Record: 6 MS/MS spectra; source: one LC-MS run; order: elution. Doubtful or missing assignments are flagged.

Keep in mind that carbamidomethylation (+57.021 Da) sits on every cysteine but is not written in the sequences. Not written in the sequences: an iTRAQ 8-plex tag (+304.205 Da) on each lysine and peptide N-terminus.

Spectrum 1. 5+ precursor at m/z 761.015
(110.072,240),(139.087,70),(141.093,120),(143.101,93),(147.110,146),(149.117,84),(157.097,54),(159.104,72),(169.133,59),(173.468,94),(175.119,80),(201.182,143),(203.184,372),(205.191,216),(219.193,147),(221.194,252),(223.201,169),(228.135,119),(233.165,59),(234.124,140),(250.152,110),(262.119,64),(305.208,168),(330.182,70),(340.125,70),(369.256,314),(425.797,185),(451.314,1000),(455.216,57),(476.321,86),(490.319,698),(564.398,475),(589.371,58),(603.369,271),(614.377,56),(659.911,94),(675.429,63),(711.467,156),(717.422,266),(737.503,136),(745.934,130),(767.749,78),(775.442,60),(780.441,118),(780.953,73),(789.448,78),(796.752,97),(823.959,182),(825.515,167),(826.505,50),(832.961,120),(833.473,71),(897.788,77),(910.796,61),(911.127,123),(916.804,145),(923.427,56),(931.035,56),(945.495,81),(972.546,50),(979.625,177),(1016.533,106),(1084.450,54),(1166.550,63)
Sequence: KIEPELDGSSPVTSHDSSTN[+0.9840]GLINFIK at M+2, moderate; or KIEPELDGSSPVTSHDSSTNGLINFIK at M+3, very weak
Deamidation and a 13C precursor both add about 1 Da.
Peak identities (top candidate):
451.314: y1
490.319: b3++
564.398: y2
369.256: b1++
603.369: b5++
717.422: b7++
110.072: immonium H
425.797: b2++
823.959: b10-H2O++
979.625: b3
825.515: y4
711.467: y3
916.804: b21+++
234.124: internal-NF-CO
737.503: b1
745.934: b8++
832.961: b10++
228.135: internal-IN
780.441: b9-H2O++
1016.533: b14-NH3++
796.752: b17+++
659.911: b6++
767.749: b16+++
789.448: b9++
897.788: b20+++
780.953: b9-NH3++
340.125: internal-SHD
262.119: internal-NF
931.035: b12++
972.546: b13-H2O++

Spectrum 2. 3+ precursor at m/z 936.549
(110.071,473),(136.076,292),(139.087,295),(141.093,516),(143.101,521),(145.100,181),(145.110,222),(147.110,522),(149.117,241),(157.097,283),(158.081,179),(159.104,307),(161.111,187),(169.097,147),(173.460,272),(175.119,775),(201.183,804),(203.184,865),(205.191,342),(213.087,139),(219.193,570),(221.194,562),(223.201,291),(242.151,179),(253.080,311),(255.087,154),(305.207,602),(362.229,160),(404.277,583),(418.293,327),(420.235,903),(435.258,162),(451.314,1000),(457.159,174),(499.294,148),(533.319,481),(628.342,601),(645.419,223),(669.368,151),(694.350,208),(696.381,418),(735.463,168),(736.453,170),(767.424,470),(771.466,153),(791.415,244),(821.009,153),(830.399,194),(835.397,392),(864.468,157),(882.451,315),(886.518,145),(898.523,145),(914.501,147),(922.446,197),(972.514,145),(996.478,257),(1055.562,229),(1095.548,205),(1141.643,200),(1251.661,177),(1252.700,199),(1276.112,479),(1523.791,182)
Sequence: VSIYKLTGAVMHYGNLK at M+1, strong
Modified residues: only the fixed ones
Monoisotopic mass: 2805.6343 Da
Peak identities:
451.314: y1
305.207: intact tag
404.277: b1
110.071: immonium H
136.076: immonium Y
735.463: y4
771.466: b9++
821.009: b10++
886.518: b11++
898.523: y5

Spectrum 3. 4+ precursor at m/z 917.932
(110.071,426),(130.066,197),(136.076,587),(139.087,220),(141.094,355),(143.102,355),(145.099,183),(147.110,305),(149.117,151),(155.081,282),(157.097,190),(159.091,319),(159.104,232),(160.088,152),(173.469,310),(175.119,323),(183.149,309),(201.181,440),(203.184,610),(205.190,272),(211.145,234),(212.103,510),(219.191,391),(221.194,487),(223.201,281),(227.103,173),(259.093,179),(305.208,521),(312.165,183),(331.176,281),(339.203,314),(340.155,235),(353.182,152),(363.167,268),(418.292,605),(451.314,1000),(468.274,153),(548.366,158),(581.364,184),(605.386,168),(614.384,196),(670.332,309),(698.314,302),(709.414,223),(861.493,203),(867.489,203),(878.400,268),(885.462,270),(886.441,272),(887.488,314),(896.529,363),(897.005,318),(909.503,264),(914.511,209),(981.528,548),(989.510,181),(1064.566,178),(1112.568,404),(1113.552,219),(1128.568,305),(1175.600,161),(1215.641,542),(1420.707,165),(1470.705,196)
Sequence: LYQSAGGMP[+15.9949]GGMPGGFPGGGAPPSGGASSGPTIEEVD at M+2, weak
Peak identities:
418.292: b1
136.076: immonium Y
981.528: b7
1112.568: b8
709.414: b3
867.489: b5
1470.705: b12
581.364: b2

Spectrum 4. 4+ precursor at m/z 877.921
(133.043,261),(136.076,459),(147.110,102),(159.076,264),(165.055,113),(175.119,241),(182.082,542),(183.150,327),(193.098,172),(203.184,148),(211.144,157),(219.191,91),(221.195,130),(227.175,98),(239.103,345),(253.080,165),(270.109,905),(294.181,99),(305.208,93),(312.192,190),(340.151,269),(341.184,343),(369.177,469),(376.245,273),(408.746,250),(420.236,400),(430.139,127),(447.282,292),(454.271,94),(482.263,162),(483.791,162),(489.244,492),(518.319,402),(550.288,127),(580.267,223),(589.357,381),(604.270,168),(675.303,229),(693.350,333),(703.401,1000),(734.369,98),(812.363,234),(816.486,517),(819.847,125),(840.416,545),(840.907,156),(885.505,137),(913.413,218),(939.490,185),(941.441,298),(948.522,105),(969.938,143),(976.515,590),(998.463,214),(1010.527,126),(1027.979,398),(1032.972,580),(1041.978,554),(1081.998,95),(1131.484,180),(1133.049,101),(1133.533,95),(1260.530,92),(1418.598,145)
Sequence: AAAANLCPGDVILAIDGYGTESMTHADAQDR at M+1, very strong
Modified residues: only the fixed ones
Monoisotopic mass: 3506.6713 Da
Peak identities:
703.401: b5
270.109: internal-PGD
976.515: b7
816.486: b6
489.244: y4
369.177: internal-PGDV
136.076: immonium Y
518.319: b3
589.357: b4
447.282: b2
376.245: b1
133.043: immonium C(cam)
175.119: y1
812.363: y7
675.303: y6
913.413: y8
1131.484: y10
604.270: y5
482.263: internal-PGDVI
1418.598: y13
430.139: internal-CPGD
819.847: y15++
948.522: a7
1260.530: y11

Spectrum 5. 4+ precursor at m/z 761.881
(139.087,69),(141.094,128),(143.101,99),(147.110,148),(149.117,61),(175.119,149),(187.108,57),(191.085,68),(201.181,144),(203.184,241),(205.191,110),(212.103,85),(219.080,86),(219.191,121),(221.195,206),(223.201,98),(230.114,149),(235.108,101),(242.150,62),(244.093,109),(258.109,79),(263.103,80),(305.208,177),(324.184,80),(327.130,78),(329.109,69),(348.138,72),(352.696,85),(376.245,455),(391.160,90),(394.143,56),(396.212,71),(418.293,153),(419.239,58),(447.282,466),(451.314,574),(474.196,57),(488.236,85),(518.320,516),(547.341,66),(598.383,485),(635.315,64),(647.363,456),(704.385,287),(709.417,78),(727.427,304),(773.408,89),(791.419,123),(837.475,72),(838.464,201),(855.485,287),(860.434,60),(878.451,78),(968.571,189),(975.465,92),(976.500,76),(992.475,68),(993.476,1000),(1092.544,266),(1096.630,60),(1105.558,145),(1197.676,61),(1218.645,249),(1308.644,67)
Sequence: AAAEGSSN[+0.9840]VFSMFDQTQIQEFK, very strong
Modified residues: deamidation on N8
Monoisotopic mass: 3043.5058 Da
Peak identities:
993.476: b8
451.314: y1
518.320: b3
598.383: y2
447.282: b2
647.363: b4
376.245: b1
727.427: y3
855.485: y4
704.385: b5
1092.544: b9
838.464: y4-NH3
968.571: y5
230.114: internal-QT
791.419: b6
244.093: internal-DQ
235.108: internal-FS
975.465: b8-H2O
391.160: internal-FDQ
773.408: b6-H2O
219.080: internal-SM
212.103: internal-QT-H2O
263.103: internal-FD
258.109: internal-QE
709.417: y3-H2O
878.451: b7
837.475: y4-H2O
191.085: internal-SM-CO
1308.644: b11-H2O
242.150: internal-QI
1197.676: y7
1096.630: y6
860.434: b7-H2O
419.239: y4-H2O++
394.143: internal-MFD

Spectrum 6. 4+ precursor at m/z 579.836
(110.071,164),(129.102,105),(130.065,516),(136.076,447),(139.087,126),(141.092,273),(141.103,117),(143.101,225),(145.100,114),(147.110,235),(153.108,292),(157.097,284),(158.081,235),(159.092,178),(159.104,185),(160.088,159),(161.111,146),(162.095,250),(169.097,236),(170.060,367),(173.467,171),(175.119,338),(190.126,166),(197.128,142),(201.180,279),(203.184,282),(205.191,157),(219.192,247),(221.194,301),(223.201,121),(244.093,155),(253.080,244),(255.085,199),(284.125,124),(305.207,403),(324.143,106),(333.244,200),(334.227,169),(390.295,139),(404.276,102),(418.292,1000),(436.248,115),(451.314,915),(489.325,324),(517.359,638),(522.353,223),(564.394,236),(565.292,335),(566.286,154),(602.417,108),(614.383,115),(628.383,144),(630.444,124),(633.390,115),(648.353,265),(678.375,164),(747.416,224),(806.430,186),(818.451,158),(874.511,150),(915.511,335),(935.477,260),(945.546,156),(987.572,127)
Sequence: LVIGQN[+0.9840]GILSTPAVSCIIR, moderate
Peak identities:
418.292: b1
517.359: b2
175.119: y1
915.511: y8
648.353: y5
747.416: y6
806.430: y15-H2O++
818.451: y7
390.295: a1
987.572: b7
630.444: b3

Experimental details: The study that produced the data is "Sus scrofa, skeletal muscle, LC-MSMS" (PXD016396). Taxonomy: Sus scrofa domesticus. Sample details: run type: fraction series; strain: Duroc x Landrace x Large White crossbred; material: longissimus dorsi skeletal muscle; multiplexed diets: control (1.31% lysine), lysine deficiency (0.83% lysine), lysine rescue, pooled reference; fraction: 14. Proteins were cut into peptides with trypsin. Which instrument and fragmentation? Orbitrap Fusion and HCD.